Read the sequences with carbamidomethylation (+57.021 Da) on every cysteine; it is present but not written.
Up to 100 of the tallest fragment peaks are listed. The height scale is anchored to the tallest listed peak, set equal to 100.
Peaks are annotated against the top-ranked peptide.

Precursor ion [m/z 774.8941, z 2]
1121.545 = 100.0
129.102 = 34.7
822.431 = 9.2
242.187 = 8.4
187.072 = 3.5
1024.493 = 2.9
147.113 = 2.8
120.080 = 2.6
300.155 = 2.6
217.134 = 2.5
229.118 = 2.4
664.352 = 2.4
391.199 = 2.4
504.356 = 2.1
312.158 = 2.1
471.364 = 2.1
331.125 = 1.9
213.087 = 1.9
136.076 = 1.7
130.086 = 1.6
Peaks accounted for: y(6) at 822.431, y(8) +SD at 1024.493, y(9) +P at 1121.545, b(2) +GE at 187.072, b(3) +L at 300.155, int. LK at 242.187, imm F at 120.080
Top hit: GELKPSDFINCIR, probability 90%
Mods: only the fixed ones | Elemental formula: C67H109N19O21S | Precursor error: -1.9 ppm | Explained intensity: 68% | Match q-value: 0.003 | Neutral mass: 1547.774 Da | Residues whose order the peaks leave open: G1-E2, S6-D7, F8-R13

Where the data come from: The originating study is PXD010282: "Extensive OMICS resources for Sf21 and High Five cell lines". The study's record names Spodoptera frugiperda and Trichoplusia ni. The sample: strain: High Five; material: cells; extract: tryptic peptides, high pH reversed-phase prefractionated; method: MaxQuant Andromeda peak list, HCD FTMS. The proteins had been digested by trypsin. Peaks come from MaxQuant's processed lists, in which most multiply charged fragments are given as 1+.